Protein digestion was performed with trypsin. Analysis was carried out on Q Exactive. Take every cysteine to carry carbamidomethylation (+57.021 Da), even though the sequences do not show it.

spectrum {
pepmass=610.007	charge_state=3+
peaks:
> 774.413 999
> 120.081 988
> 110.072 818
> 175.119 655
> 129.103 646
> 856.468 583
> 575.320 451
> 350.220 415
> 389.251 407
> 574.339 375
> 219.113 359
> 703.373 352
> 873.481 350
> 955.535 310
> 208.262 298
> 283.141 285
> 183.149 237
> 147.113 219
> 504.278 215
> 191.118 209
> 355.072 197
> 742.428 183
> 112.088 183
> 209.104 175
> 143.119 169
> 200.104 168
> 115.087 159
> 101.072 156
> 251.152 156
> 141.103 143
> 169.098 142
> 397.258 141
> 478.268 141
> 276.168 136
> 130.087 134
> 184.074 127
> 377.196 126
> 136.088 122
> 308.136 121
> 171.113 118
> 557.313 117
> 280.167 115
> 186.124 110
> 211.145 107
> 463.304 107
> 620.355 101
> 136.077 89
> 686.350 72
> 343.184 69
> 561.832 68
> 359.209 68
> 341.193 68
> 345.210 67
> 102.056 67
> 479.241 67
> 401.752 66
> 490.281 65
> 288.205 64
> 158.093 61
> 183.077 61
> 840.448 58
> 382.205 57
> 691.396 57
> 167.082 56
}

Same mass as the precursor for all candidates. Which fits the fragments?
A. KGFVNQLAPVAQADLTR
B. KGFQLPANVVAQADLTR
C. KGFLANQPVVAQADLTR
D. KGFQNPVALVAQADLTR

Pick B, KGFQLPANVVAQADLTR.

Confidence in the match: firm, 99%
Interpreted peaks:
- imm(Q), 101.072
- imm(R-17), 112.088
- imm(F), 120.081
- internal VA-28, 143.119
- y1-17, 158.093
- b2-17, 169.098
- internal VA, 171.113
- y1, 175.119
- internal LP-28, 183.149
- b2, 186.124
- internal AQ, 200.104
- internal LP, 211.145
- y2, 276.168
- internal PAN, 283.141
- y6-18^2, 343.184
- y3, 389.251
- b9^2, 478.268
- y4, 504.278
- b5-17, 557.313
- b5, 574.339
- y5, 575.320
- y6-17, 686.350
- y6, 703.373
- b7, 742.428
- y7, 774.413
- b8, 856.468
- y8, 873.481
- b9, 955.535